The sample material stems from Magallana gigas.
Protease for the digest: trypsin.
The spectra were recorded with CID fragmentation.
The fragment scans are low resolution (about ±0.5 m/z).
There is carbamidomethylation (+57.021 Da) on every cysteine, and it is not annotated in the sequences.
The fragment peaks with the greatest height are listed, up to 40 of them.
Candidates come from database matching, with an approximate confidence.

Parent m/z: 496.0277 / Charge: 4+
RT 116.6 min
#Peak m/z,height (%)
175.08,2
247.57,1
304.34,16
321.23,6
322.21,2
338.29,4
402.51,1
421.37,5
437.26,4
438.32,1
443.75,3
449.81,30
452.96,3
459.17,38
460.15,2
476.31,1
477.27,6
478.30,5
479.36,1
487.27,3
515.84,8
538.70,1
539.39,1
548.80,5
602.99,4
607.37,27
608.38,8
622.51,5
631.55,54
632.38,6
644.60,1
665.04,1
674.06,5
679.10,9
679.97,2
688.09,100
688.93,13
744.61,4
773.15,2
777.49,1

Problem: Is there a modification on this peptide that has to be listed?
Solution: No, none to report.

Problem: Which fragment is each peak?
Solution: 175.08 -> y1 +R, 437.26 -> y3 +VY, 607.37 -> y5 +LG, 304.34 -> y5 2+, 631.55 -> b12 2+, 688.09 -> b13 2+ +I, 459.17 -> b13 3+, 773.15 -> b15 2+ +LG, 679.10 -> b13-H2O 2+, 438.32 -> y3 isotope, 608.38 -> y5 isotope

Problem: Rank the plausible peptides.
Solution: EHVKDPATVVQGILGVYR [near certain, 99%]